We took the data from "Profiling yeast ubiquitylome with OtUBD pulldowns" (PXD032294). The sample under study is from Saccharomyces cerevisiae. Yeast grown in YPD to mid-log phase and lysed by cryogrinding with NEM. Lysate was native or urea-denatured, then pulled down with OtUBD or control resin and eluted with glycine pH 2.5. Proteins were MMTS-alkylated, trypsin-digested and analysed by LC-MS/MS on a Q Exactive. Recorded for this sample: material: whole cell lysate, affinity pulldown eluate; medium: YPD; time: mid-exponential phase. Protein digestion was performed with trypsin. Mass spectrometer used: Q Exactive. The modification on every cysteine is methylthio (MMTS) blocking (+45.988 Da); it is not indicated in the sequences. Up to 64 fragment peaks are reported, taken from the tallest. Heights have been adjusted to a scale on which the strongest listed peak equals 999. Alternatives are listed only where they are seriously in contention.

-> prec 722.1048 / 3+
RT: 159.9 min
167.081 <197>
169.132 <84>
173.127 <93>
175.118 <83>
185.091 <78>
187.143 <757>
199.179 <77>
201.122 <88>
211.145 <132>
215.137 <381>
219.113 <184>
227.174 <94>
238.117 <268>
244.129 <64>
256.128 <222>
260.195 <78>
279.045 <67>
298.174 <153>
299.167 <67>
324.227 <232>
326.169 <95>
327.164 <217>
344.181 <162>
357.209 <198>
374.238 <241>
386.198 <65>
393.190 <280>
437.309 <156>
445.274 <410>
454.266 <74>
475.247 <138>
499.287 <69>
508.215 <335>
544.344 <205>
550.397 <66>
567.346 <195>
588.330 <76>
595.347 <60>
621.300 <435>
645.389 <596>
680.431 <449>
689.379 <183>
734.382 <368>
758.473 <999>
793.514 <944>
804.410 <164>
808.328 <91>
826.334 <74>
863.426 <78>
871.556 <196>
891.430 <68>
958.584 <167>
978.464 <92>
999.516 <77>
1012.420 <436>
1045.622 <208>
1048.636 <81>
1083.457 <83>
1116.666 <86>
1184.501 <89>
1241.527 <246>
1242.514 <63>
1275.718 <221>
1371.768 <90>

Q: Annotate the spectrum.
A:
y7	758.473
b7	793.514
internal LT-CO	187.143
y6	645.389
b6	680.431
y4	445.274
internal LT	215.137
internal PSA-H2O	238.117
y3	374.238
internal PII	324.227
internal PSA	256.128
b13-H2O	1275.718
internal PSAA	327.164
y10	1045.622
y5	544.344
y3-NH3	357.209
internal PS-H2O	167.081
y8	871.556
b5	567.346
y9	958.584
internal PIIL	437.309
internal IPS	298.174
internal PI	211.145
internal DPI	326.169
internal II	227.174
internal SI-CO	173.127
y14	1371.768
internal SI	201.122
y11	1116.666
b10	1048.636
y2	260.195
internal PS	185.091
internal II-CO	199.179
b4	454.266
internal ANI	299.167
internal PIILI	550.397
internal TVAN	386.198
b2	244.129
b12-NH3++	595.347

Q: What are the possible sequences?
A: {"KDPIILIPSAASSILTVANIK": "99%"}

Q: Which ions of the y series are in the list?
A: y2, y3, y4, y5, y6, y7, y8, y9, y10, y11 and y14.

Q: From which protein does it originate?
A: Cell division control protein 73 (CDC73, Q06697), residues 236 to 256.

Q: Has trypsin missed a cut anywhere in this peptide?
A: Yes, 1; the enzyme did not cut after K1.